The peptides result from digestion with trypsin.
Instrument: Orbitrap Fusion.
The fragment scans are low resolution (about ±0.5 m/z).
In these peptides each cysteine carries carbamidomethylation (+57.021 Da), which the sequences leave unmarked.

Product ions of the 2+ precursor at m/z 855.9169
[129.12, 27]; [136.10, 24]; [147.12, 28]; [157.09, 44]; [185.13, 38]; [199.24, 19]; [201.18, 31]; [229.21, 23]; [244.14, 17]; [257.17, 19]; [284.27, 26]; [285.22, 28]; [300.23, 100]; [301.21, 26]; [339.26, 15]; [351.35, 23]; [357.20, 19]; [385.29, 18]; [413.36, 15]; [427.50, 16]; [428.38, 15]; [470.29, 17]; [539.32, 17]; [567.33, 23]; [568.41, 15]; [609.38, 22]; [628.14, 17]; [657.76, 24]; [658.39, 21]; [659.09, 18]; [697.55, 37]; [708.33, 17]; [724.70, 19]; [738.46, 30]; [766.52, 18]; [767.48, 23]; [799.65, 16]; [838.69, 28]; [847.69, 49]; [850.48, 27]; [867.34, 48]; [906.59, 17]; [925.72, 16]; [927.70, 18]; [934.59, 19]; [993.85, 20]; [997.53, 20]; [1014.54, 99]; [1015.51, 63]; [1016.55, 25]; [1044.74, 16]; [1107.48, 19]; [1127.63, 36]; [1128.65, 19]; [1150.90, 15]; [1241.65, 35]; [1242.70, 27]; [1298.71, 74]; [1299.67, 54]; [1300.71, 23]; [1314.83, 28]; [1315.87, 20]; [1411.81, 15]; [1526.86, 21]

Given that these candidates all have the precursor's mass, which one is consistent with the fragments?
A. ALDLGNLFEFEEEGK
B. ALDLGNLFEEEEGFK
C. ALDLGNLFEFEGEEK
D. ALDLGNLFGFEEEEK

B, namely ALDLGNLFEEEEGFK. The counts of b and y ions that match are 14 for A, 16 for B, 14 for C and 13 for D.

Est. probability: 0.99
Ions assigned: y1-H2O 129.12; y1 147.12; a2 157.09; b2 185.13; b3 300.23; y3 351.35; a4 385.29; b4 413.36; b5 470.29; b6-NH3 567.33; y5 609.38; b7 697.55; y6 738.46; y7 867.34; y8-NH3 997.53; y8 1014.54; y8 isotope 1015.51; y9 1127.63; y9 isotope 1128.65; y10 1241.65; y10 isotope 1242.70; y11 1298.71; y11 isotope 1299.67; y12 1411.81; y13 1526.86